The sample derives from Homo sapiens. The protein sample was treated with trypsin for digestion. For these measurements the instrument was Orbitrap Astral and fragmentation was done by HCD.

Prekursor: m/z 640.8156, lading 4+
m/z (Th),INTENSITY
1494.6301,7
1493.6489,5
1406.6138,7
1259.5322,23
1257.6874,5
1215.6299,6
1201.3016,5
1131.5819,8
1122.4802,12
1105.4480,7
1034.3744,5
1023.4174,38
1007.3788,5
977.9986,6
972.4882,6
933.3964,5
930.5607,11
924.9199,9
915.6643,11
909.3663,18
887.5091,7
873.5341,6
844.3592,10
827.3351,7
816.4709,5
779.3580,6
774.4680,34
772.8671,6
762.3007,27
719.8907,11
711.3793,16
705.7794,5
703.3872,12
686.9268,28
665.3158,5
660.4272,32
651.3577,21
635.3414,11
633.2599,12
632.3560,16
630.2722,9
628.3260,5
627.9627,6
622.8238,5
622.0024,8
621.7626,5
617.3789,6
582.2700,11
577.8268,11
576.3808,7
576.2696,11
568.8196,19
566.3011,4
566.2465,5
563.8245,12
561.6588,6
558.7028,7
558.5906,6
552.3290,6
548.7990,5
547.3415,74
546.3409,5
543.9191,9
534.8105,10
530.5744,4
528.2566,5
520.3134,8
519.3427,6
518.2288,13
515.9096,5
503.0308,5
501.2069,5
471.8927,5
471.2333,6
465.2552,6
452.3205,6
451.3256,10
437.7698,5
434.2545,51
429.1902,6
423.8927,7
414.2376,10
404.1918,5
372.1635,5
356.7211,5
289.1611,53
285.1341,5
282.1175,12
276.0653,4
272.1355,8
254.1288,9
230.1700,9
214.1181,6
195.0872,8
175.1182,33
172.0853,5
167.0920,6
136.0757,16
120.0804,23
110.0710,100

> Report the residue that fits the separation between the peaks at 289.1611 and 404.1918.
The gap equals 115.0307 and corresponds to aspartate (D), which has a residue mass of 115.0269.

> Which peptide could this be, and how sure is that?
(tmtpro)-EIINVGHSFHVNFEDNDNR
Assignment confidence: 0.99

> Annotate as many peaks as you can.
110.0710 (immonium H) | 120.0804 (immonium F) | 167.0920 (internal GH-CO) | 175.1182 (y1) | 195.0872 (internal GH) | 214.1181 (internal NV) | 272.1355 (y2-NH3) | 282.1175 (internal GHS) | 285.1341 (internal FH) | 289.1611 (y2) | 372.1635 (internal HSF) | 404.1918 (y3) | 429.1902 (internal GHSF) | 434.2545 (b1) | 471.2333 (internal SFHV) | 501.2069 (y4-NH3) | 518.2288 (y4) | 519.3427 (a2) | 547.3415 (b2) | 568.8196 (b8-H2O²⁺) | 577.8268 (b8²⁺) | 621.7626 (y10-NH3²⁺) | 630.2722 (y10²⁺) | 633.2599 (y5) | 651.3577 (b9²⁺) | 660.4272 (b3) | 711.3793 (b10-NH3²⁺) | 719.8907 (b10²⁺) | 762.3007 (y6) | 774.4680 (b4) | 844.3592 (y14²⁺) | 873.5341 (b5) | 909.3663 (y7) | 930.5607 (b6) | 1023.4174 (y8) | 1105.4480 (y9-NH3) | 1122.4802 (y9) | 1259.5322 (y10) | 1406.6138 (y11) | 1493.6489 (y12)

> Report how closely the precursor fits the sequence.
Calc. m/z 640.8180, error -3.7 ppm.

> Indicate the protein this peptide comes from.
Carbonic anhydrase 1 (CA1, P00915), residues 59 to 77.